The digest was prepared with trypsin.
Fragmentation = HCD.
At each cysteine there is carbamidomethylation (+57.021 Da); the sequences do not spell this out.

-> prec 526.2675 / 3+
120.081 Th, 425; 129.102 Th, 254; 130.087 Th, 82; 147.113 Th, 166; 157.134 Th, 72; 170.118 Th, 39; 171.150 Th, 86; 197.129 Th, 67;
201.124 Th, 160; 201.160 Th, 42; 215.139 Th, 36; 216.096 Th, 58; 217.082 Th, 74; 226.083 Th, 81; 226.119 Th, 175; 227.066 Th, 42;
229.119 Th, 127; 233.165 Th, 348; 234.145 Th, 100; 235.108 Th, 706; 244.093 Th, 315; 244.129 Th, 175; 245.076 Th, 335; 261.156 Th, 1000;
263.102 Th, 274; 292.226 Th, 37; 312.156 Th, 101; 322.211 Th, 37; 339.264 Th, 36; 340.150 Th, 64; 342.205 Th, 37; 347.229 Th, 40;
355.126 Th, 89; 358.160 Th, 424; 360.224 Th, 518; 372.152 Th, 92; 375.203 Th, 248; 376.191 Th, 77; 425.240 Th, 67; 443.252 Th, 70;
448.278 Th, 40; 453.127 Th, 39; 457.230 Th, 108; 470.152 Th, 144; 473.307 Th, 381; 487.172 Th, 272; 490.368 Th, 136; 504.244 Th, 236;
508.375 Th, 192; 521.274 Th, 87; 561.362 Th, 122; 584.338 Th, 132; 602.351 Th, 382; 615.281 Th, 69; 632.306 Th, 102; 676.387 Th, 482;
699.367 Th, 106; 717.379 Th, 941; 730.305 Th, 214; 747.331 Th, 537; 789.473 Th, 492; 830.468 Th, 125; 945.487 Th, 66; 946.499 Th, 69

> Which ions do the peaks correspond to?
mz,ion
147.113,y(1)
360.224,y(3)
473.307,y(4)
602.351,y(5)
717.379,y(6)
830.468,y(7)
945.487,y(8)
261.156,b(2)
375.203,b(3)
504.244,b(4)
632.306,b(5)
747.331,b(6)
129.102,y(1)-H2O
130.087,y(1)-NH3
244.129,y(2)-NH3
584.338,y(5)-H2O
699.367,y(6)-H2O
615.281,b(5)-NH3
730.305,b(6)-NH3
233.165,a(2)
201.124,int(DL-CO)
216.096,int(NE-CO)
217.082,int(DE-CO)
226.083,int(NE-H2O)
227.066,int(DE-H2O)
229.119,int(DL)
244.093,int(NE)
245.076,int(DE)
340.150,int(LDE-H2O)
342.205,int(ELV)
358.160,int(LDE)
372.152,int(NEQ)
457.230,int(DELV)
120.081,imm(F)

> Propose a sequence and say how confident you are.
FLNEQDLDELVNK
P(correct): 0.99